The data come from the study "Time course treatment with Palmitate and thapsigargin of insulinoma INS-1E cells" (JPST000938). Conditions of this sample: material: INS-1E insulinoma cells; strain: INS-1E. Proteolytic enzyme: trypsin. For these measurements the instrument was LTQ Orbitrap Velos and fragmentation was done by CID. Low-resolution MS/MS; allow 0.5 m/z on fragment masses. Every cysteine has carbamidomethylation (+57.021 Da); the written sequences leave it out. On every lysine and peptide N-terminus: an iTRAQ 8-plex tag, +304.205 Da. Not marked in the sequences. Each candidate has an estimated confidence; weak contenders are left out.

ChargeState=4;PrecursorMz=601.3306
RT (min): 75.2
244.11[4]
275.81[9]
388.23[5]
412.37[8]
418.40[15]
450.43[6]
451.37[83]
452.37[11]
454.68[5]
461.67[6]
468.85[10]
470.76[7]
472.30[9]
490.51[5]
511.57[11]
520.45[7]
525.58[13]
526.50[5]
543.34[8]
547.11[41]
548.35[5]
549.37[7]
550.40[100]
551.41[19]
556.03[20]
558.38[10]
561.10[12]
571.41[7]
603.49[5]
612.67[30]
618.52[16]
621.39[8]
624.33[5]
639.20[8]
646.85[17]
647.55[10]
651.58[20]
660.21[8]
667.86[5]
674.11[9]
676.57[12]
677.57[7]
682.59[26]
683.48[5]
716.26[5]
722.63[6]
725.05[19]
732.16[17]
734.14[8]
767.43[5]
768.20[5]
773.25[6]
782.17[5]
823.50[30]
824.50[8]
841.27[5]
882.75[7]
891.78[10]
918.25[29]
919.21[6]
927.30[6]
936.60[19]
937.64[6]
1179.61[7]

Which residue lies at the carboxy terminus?
Lysine (K)

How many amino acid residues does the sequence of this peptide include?
16 residues.

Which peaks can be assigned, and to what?
275.81 y2++, 418.40 b1, 451.37 y1, 452.37 y1 isotope, 468.85 b5++, 520.45 y7++, 547.11 y8-H2O++, 550.40 y2, 551.41 y2 isotope, 556.03 y8++, 612.67 y9++, 621.39 y3, 646.85 b8++, 676.57 b3, 682.59 b9++, 722.63 y4, 725.05 y11-H2O++, 732.16 b10++, 734.14 y11++, 767.43 b11++, 823.50 b4, 824.50 b4 isotope, 891.78 b13++, 918.25 b14-H2O++, 936.60 b5, 937.64 b5 isotope, 1179.61 b7

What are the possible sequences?
LEEM[+15.9949]INELAVAM[+15.9949]TAVK
P(correct): 0.99
Close rivals: -

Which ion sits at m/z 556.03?
The peak at m/z 556.03 is y8++: the last 8 residues (AVAMTAVK), charge 2+.

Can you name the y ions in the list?
y1, y2, y3, y4, y7, y8, y9 and y11.

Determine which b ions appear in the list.
b1, b3, b4, b5, b7, b8, b9, b10, b11 and b13.